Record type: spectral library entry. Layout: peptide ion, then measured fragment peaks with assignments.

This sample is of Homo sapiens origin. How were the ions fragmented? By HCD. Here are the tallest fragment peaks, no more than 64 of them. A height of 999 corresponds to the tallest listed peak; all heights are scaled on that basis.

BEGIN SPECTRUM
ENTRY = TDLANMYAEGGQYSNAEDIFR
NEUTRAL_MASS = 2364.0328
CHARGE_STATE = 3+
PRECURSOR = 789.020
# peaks
1. [115.050,71] = internal GG
2. [129.066,49]
3. [136.076,660] = imm(Y)
4. [157.134,211] = internal LA-CO
5. [169.061,50]
6. [171.076,52]
7. [173.092,46] = internal AE-CO
8. [175.119,181] = y(1)
9. [185.128,170] = internal LA
10. [186.087,177] = internal AN
11. [201.087,96] = internal AE
12. [201.124,106] = internal DL-CO
13. [202.082,54] = internal SN
14. [207.113,57] = internal YA-CO
15. [217.082,217] = b(2)
16. [229.119,51] = internal DL
17. [235.108,69] = internal YA
18. [243.108,175] = internal GGQ
19. [246.090,51] = internal NM
20. [299.171,61] = internal LAN
21. [312.155,50] = b(3)-H2O
22. [314.172,88]
23. [317.128,47] = internal ANM
24. [322.187,243] = y(2)
25. [330.166,246] = b(3)
26. [354.139,72]
27. [364.152,47] = internal YAE
28. [372.151,59] = internal EGGQ
29. [401.202,83] = b(4)
30. [409.148,66]
31. [435.272,310] = y(3)
32. [443.189,72]
33. [470.224,50]
34. [480.196,50]
35. [494.292,111]
36. [498.221,158] = b(5)-NH3
37. [515.247,121] = b(5)
38. [550.299,339] = y(4)
39. [570.289,46]
40. [575.824,109]
41. [606.253,84]
42. [612.786,66] = y(10)-H2O^2
43. [629.262,132] = b(6)-NH3
44. [646.287,195] = b(6)
45. [679.342,468] = y(5)
46. [750.378,480] = y(6)
47. [791.341,47] = b(7)-H2O
48. [792.326,120] = b(7)-NH3
49. [809.350,85] = b(7)
50. [847.394,96] = y(7)-NH3
51. [863.361,73] = b(8)-NH3
52. [864.420,542] = y(7)
53. [880.396,96]
54. [880.760,49]
55. [933.439,63] = y(8)-H2O
56. [934.428,131] = y(8)-NH3
57. [951.453,999] = y(8)
58. [992.403,51] = b(9)-NH3
59. [1009.429,63] = b(9)
60. [1097.492,114] = y(9)-NH3
61. [1114.516,560] = y(9)
62. [1251.531,49] = b(12)
63. [1339.590,50] = y(12)-NH3
64. [1356.616,110] = y(12)
END SPECTRUM
Match confidence: very high, 99%

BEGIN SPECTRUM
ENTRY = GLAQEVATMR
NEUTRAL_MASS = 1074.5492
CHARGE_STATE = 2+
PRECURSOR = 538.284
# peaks
1. [110.072,81]
2. [120.081,225]
3. [129.102,334]
4. [136.076,422]
5. [143.118,697] = a(2)
6. [145.098,57]
7. [149.045,64]
8. [159.092,89]
9. [167.055,236]
10. [169.052,52]
11. [171.113,538] = b(2)
12. [175.119,366] = y(1)
13. [185.092,61]
14. [197.128,68]
15. [199.108,65]
16. [200.103,301]
17. [201.124,127]
18. [215.139,65]
19. [223.064,107]
20. [227.103,112]
21. [242.150,246] = b(3)
22. [253.143,62]
23. [259.177,60]
24. [281.052,57]
25. [299.063,891]
26. [300.063,713]
27. [301.061,787]
28. [301.095,142]
29. [302.060,99]
30. [306.160,65] = y(2)
31. [306.991,57]
32. [329.003,54]
33. [329.150,63]
34. [350.983,304]
35. [361.027,82]
36. [388.981,234]
37. [403.156,72]
38. [407.207,279] = y(3)
39. [408.707,251] = y(7)-H2O^2
40. [415.039,84]
41. [416.039,93]
42. [417.036,358]
43. [418.034,74]
44. [430.247,76]
45. [456.753,109]
46. [478.246,539] = y(4)
47. [480.258,239]
48. [505.100,58]
49. [521.254,68]
50. [529.273,106] = prec-H2O^2
51. [535.484,72]
52. [548.804,100]
53. [577.314,561] = y(5)
54. [600.257,77]
55. [615.364,326]
56. [620.324,102]
57. [686.405,125]
58. [706.354,999] = y(6)
59. [733.401,67]
60. [739.412,290]
61. [815.442,238]
62. [817.396,97] = y(7)-NH3
63. [834.414,439] = y(7)
64. [905.449,500] = y(8)
END SPECTRUM
Match confidence: very high, 99%

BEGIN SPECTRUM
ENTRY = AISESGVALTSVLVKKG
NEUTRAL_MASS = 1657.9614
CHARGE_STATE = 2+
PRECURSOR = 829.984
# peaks
1. [101.071,197]
2. [110.071,248]
3. [120.081,159]
4. [129.102,346]
5. [130.086,149]
6. [136.075,131]
7. [141.102,176]
8. [147.113,314]
9. [155.117,120]
10. [157.133,999] = a(2)
11. [169.096,199]
12. [171.112,79] = internal VA
13. [175.119,191]
14. [183.112,179] = internal IS-H2O
15. [185.128,596] = b(2)
16. [186.122,189] = y(2)-H2O
17. [189.087,103] = internal TS
18. [199.070,148] = internal SE-H2O
19. [199.107,87]
20. [200.139,584]
21. [201.123,156] = internal IS
22. [217.081,365] = internal SE
23. [228.133,265] = internal GVA
24. [244.128,99] = internal SGV
25. [254.149,180] = b(3)-H2O
26. [268.164,117]
27. [272.160,248] = b(3)
28. [282.180,83]
29. [286.103,84] = internal SES-H2O
30. [304.113,256] = internal SES
31. [315.166,132] = internal SGVA
32. [317.217,89]
33. [329.190,140]
34. [332.228,599] = y(3)
35. [343.123,121]
36. [361.135,87] = internal SESG
37. [383.186,116]
38. [414.161,94]
39. [431.297,278] = y(4)
40. [432.208,88]
41. [442.186,168]
42. [513.230,252]
43. [531.239,139]
44. [544.379,401] = y(5)
45. [545.257,84] = b(6)
46. [570.358,101]
47. [626.317,154] = b(7)-H2O
48. [644.332,118]
49. [700.420,107]
50. [715.358,79] = b(8)
51. [730.479,286] = y(7)
52. [737.924,110] = y(15)^2
53. [780.495,126]
54. [838.399,82]
55. [860.413,87]
56. [944.611,505] = y(9)
57. [959.475,125]
58. [1015.650,936] = y(10)
59. [1114.710,191] = y(11)
60. [1144.533,93]
61. [1171.737,322] = y(12)
62. [1258.769,290] = y(13)
63. [1387.793,84]
64. [1474.838,207] = y(15)
END SPECTRUM
Match confidence: very high, 99%

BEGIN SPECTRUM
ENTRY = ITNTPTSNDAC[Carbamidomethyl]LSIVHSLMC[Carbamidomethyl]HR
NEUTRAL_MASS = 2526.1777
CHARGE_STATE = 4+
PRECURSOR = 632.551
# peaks
1. [110.072,578] = imm(H)
2. [111.043,86]
3. [133.043,168] = imm(C(cam))
4. [142.122,121]
5. [157.133,91]
6. [159.711,89]
7. [171.077,102]
8. [175.119,176] = y(1)
9. [187.143,216] = a(2)
10. [188.104,142] = internal TN-CO
11. [201.122,169] = internal LS
12. [202.080,89] = internal SN
13. [215.139,347] = b(2)
14. [216.098,311] = internal TN
15. [217.132,108]
16. [237.135,125] = internal VH
17. [246.125,193]
18. [272.843,94]
19. [274.727,104]
20. [317.110,96] = internal SND
21. [361.151,159] = internal C[Carbamidomethyl]LS
22. [430.228,343] = b(4)
23. [461.711,120] = y(7)-H2O^2
24. [470.714,387] = y(7)^2
25. [515.207,166] = internal PTSND
26. [520.247,189] = y(8)^2
27. [522.621,99]
28. [603.253,162] = y(4)
29. [611.301,156] = b(6)-NH3
30. [620.307,623] = y(10)^2
31. [676.846,467] = y(11)^2
32. [716.329,118] = y(5)
33. [756.864,783] = y(12)^2
34. [757.856,161]
35. [770.094,104]
36. [792.381,198] = y(13)^2
37. [803.365,999] = y(6)
38. [850.385,134]
39. [940.425,750] = y(7)
40. [941.415,177] = y(16)-H2O^2
41. [950.932,147]
42. [1039.484,186] = y(8)
43. [1041.484,136]
44. [1250.556,109]
45. [1671.703,114]
46. [1903.364,115]
END SPECTRUM
Match confidence: very high, 99%